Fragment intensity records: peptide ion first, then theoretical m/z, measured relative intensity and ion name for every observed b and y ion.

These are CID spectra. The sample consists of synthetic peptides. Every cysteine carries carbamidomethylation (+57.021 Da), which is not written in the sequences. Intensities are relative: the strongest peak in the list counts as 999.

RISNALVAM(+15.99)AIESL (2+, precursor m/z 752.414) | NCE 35
219.134 30 y2
348.177 134 y3
357.224 15 b3
461.261 104 y4
471.267 75 b4
486.768 89 b9 2+
522.287 537 b10 2+
532.298 358 y5
542.305 119 b5
578.829 611 b11 2+
643.350 999 b12 2+
655.389 641 b6
679.333 313 y6
686.866 775 b13 2+
825.494 358 b8
849.439 253 y8
962.523 75 y9
972.530 447 b9
1033.560 60 y10
1043.567 343 b10
1147.603 30 y11
1156.651 790 b11
1234.635 30 y12
1285.693 209 b12

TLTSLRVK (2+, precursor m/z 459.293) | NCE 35
147.113 30 y1
215.139 200 b2
246.181 40 y2
258.187 10 y4 2+
301.703 30 y5 2+
316.187 50 b3
352.227 310 y6 2+
386.240 40 b7 2+
402.282 170 y3
403.219 60 b4
408.769 130 y7 2+
515.366 160 y4
516.303 50 b5
602.398 290 y5
672.404 60 b6
703.446 999 y6
771.472 90 b7

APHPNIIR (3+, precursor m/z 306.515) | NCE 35
175.119 40 y1
201.147 10 y3 2+
259.130 30 b5 2+
288.203 210 y2
306.156 10 b3
375.224 60 y6 2+
401.287 90 y3
423.751 999 y7 2+
515.330 50 y4
517.252 20 b5
612.383 30 y5

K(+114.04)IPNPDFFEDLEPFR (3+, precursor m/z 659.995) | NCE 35
322.187 20 y2
331.187 10 y5 2+
356.229 210 b2
390.206 40 b6 2+
419.240 829 y3
453.282 30 b3
463.740 120 b7 2+
526.756 110 y8 2+
537.274 110 b8 2+
548.283 509 y4
567.325 90 b4
600.290 120 y9 2+
601.796 390 b9 2+
706.330 160 y11 2+
715.851 280 b11 2+
763.352 20 y12 2+
776.394 300 y6
779.405 90 b6
780.372 999 b12 2+
811.878 180 y13 2+
828.899 20 b13 2+
868.420 20 y14 2+
902.433 40 b14 2+
905.436 190 y7
926.473 120 b7
1052.505 70 y8
1073.542 30 b8
1199.573 20 y9
1317.611 10 b10

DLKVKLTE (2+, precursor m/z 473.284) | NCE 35
148.060 30 y1
228.644 20 b4 2+
229.118 40 b2
249.108 70 y2
349.234 50 b6 2+
357.213 20 b3
359.229 310 y6 2+
362.192 20 y3
399.758 30 b7 2+
415.771 999 y7 2+
456.282 110 b4
490.287 100 y4
584.377 20 b5
589.356 350 y5
697.461 60 b6
717.451 200 y6
798.508 30 b7